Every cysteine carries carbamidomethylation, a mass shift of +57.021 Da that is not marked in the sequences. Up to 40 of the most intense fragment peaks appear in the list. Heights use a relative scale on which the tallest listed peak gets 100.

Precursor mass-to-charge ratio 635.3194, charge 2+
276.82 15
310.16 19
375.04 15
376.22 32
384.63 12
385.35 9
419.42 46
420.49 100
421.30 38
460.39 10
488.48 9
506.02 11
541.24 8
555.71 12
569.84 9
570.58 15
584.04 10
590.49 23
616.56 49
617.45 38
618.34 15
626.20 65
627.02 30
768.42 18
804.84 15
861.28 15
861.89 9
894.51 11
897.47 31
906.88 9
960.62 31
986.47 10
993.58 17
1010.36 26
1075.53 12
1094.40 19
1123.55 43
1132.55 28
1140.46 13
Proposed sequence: HGDVTEEELIK (prob. 99%)
Formula: C54H88N14O21 | Calculated monoisotopic mass: 1268.6248 Da | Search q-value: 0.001 | Neutral mass: 1268.624 Da | Order not fixed by the main ion series: T5-E7
Matched peaks:
* 310.16 = b3
* 506.02 = b9^2
* 626.20 = precursor-H2O^2
* 768.42 = b7
* 861.28 = y7
* 897.47 = b8
* 960.62 = y8
* 1010.36 = b9
* 1075.53 = y9
* 1123.55 = b10
* 1132.55 = y10

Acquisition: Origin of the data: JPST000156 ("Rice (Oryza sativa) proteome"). Sample: Oryza sativa. Proteins were proteolysed with trypsin. The mass spectrometer used for acquisition was LTQ Orbitrap. Fragment tolerance: 0.5 m/z.